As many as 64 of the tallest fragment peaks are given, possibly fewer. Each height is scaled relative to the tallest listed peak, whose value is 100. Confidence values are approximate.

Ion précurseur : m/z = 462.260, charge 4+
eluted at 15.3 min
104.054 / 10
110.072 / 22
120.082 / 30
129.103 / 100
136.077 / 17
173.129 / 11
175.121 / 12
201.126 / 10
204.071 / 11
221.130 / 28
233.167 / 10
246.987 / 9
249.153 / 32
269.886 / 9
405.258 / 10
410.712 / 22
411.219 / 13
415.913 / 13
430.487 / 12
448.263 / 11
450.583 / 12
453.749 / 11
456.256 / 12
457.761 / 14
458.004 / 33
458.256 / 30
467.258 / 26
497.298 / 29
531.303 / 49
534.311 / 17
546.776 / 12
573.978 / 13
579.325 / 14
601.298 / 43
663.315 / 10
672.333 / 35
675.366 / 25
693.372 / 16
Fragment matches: 110.072 [immonium H], 129.103 [y1-H2O], 173.129 [a2], 201.126 [b2], 249.153 [y4²⁺], 410.712 [y7²⁺], 415.913 [y11³⁺], 450.583 [b12³⁺], 457.761 [p-H2O⁴⁺], 458.004 [p-NH3⁴⁺], 458.256 [y8-H2O²⁺], 467.258 [y8²⁺], 497.298 [y4], 531.303 [y9²⁺], 601.298 [b5], 672.333 [b6], 675.366 [b12²⁺]
Plausible peptides:
- SLREDALKLHADHRGK (90%)
PTMs: none; Formula: C78H132N28O24; Matched intensity: 64%; Cleavages seen: 7 of 15; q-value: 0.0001; Source protein: Malate dehydrogenase (Oxaloacetate-decarboxylating) (DEACI_2825, A0A8S0XCG2); Observed mass: 1845.011 Da

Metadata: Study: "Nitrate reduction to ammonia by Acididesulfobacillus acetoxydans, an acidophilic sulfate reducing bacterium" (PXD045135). Sample organism: Acididesulfobacillus acetoxydans. Proteins were subjected to digestion with trypsin. Run on Orbitrap Exploris 480, fragmented with HCD.